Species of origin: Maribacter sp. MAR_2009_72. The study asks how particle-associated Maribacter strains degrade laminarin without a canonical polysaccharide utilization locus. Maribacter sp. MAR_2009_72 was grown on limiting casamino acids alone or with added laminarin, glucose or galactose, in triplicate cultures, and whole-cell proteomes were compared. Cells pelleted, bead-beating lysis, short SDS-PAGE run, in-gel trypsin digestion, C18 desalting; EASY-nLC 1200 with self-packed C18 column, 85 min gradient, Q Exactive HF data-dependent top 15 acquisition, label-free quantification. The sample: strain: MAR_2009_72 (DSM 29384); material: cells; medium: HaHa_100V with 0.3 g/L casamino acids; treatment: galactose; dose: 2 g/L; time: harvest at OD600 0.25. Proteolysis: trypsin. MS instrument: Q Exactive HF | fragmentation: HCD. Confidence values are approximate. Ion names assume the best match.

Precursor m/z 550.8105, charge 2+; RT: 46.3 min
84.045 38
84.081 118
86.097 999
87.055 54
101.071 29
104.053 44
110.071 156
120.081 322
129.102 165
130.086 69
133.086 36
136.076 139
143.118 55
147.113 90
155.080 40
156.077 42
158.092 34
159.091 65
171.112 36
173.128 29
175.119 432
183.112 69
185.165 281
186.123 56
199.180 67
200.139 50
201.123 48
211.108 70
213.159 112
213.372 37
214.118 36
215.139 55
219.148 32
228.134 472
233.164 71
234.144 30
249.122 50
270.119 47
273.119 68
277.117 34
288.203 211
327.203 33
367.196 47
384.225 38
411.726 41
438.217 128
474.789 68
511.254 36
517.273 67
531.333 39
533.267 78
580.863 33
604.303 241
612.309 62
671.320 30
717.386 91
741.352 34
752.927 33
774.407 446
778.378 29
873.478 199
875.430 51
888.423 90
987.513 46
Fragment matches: 175.119 (y1 +R) | 517.273 (y4 +LND) | 604.303 (y5 +S) | 717.386 (y6 +L) | 774.407 (y7 +G) | 873.478 (y8 +V) | 987.513 (y9 +N) | 228.134 (b2 +LN) | 327.203 (b3 +V) | 384.225 (b4 +G) | 158.092 (y1-17) | 273.119 (y2-17) | 211.108 (b2-17) | 367.196 (b4-17) | 200.139 (a2) | 143.118 (GL-28 internal) | 171.112 (GL internal) | 173.128 (LS-28 internal) | 183.112 (LS-18 internal) | 186.123 (NV-28 internal) | 201.123 (LS internal) | 214.118 (NV internal) | 86.097 (imm(L/I)) | 87.055 (imm(N))
Proposed peptide: LNVGLSLNDR
ID confidence: highly likely
Modifications: none | Elemental formula: C46H81N15O16 | Calculated mass: 1099.5986 Da | Error: +7.1 ppm | Cleavages seen: 7 of 9 | Neutral mass: 1099.606 Da